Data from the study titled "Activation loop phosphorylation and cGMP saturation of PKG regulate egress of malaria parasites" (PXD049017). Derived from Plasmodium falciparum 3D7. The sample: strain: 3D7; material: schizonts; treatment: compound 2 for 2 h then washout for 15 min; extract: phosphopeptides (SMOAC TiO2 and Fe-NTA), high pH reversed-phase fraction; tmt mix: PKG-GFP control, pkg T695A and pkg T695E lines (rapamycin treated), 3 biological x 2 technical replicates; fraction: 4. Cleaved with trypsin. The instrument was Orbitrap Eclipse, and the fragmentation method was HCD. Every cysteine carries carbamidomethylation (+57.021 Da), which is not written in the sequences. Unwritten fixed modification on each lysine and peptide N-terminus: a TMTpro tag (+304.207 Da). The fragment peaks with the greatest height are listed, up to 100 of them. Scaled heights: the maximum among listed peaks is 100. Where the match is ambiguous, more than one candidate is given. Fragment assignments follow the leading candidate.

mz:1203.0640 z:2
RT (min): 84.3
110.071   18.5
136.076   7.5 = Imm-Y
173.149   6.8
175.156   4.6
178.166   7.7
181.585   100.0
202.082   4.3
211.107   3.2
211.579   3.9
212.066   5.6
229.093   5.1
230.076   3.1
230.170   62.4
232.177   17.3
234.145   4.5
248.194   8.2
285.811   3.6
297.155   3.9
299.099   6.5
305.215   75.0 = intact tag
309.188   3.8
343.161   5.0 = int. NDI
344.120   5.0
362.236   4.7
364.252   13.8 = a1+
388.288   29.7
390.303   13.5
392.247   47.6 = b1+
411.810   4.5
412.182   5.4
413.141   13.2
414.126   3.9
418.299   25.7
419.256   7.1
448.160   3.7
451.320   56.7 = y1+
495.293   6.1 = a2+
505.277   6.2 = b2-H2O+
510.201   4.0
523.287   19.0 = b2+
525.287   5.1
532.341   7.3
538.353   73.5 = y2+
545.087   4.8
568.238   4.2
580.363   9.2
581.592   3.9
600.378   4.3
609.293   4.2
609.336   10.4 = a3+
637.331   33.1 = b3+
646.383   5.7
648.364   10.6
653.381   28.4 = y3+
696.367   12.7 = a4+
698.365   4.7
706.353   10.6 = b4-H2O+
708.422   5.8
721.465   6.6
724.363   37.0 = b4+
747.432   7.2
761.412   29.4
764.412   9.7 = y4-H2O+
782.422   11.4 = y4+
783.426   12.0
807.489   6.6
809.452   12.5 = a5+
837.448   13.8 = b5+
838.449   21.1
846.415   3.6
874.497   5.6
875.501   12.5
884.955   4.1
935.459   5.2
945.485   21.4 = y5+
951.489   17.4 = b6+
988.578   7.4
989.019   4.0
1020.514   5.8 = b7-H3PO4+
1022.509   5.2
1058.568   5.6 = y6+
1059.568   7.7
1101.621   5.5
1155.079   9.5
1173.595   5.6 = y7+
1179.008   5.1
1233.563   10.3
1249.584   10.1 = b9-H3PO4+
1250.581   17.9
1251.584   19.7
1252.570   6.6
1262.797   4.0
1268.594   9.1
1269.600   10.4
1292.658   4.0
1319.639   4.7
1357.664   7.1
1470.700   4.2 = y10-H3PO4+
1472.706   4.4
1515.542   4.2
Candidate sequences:
#1 SMNSLNS[Phospho]NDIYEDSK | near certain, 99%
Modified residues: phosphorylation on S7; Monoisotopic mass: 2404.1115 Da; Bonds covered: 13 of 14; From protein: Eukaryotic translation initiation factor 4E, putative (PF3D7_0111800, B9ZSJ0); Protein positions: 572-586; Protein's organism: Plasmodium falciparum